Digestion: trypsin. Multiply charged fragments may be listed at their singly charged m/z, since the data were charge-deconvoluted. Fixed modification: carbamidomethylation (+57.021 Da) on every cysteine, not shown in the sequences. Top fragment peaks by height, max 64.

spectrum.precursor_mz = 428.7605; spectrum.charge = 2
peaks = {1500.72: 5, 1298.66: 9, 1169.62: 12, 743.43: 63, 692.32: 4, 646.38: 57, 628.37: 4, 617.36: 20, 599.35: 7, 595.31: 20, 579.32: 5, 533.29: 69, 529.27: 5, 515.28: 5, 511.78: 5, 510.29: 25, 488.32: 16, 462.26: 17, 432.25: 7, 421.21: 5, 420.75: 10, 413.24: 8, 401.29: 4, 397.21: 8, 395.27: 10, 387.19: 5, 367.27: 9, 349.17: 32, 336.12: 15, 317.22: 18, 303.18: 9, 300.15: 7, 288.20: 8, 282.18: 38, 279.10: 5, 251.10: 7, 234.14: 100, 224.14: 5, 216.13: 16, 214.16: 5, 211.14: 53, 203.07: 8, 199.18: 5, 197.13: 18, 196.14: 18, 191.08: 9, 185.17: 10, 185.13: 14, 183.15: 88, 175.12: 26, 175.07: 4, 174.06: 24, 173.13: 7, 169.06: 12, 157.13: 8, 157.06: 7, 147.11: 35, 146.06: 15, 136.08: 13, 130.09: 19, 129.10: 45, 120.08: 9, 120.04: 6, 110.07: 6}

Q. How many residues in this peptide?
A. 8 residues in total.

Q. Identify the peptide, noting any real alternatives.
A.
#1 LPLAIDSK (very strong, 99%)

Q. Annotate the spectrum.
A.
234.14: y2
183.15: a2
533.29: y5
743.43: y7
646.38: y6
211.14: b2
129.10: y1-18
282.18: PLA internal
147.11: y1
349.17: y3
510.29: PLAID internal
130.09: y1-17
462.26: y4
216.13: y2-18
185.13: LA internal
395.27: b4
367.27: a4
157.13: LA-28 internal
203.07: DS internal
300.15: AID internal
515.28: y5-18
387.19: AIDS internal
628.37: y6-18
175.07: DS-28 internal

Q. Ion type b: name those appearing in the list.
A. b2 and b4.

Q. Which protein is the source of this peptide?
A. ATP-binding cassette sub-family C member 4 (LOC118262414, A0A9R0CUC7, Spodoptera frugiperda), residues 400 to 407 (other genes whose proteins hold it: 1).

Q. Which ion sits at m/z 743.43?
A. m/z 743.43 represents y7, namely the last 7 residues (PLAIDSK), charge 1+.